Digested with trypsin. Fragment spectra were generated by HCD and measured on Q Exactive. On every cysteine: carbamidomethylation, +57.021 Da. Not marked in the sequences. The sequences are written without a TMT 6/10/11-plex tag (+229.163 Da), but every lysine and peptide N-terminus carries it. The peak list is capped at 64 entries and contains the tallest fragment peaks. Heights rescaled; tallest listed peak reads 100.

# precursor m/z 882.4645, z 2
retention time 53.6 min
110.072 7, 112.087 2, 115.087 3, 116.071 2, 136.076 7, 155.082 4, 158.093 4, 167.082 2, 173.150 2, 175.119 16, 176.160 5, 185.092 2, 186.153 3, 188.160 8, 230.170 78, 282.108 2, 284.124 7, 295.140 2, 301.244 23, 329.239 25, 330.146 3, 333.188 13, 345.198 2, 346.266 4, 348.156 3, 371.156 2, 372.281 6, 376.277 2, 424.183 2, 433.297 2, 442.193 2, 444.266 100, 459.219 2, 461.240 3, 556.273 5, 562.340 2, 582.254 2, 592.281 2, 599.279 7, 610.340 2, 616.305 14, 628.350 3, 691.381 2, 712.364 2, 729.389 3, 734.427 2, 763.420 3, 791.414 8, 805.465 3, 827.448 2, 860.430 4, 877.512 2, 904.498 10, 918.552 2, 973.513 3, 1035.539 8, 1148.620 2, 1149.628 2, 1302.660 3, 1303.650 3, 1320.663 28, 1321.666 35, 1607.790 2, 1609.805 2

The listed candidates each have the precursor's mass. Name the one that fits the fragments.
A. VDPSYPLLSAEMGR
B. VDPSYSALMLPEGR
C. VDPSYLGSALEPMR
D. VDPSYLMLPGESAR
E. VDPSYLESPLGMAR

The answer is D.

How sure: almost certain, 99%
Peaks accounted for: 112.087 (imm. R-NH3), 136.076 (imm. Y), 155.082 (internal PG), 158.093 (y1-NH3), 167.082 (internal PS-H2O), 175.119 (y1), 185.092 (internal PS), 230.170 (cleaved tag), 284.124 (internal PGE), 301.244 (a1), 329.239 (b1), 330.146 (internal PSY-H2O), 333.188 (y3), 348.156 (internal PSY), 371.156 (internal PGES), 442.193 (internal PGESA), 444.266 (b2), 461.240 (internal PSYL), 592.281 (internal PSYLM), 599.279 (y6-NH3), 610.340 (b4-H2O), 616.305 (y6), 628.350 (b4), 712.364 (y7-NH3), 729.389 (y7), 763.420 (a5), 791.414 (b5), 860.430 (y8), 904.498 (b6), 973.513 (y9), 1035.539 (b7), 1148.620 (b8), 1149.628 (b8 isotope), 1302.660 (y12-H2O), 1320.663 (y12), 1321.666 (y12 isotope)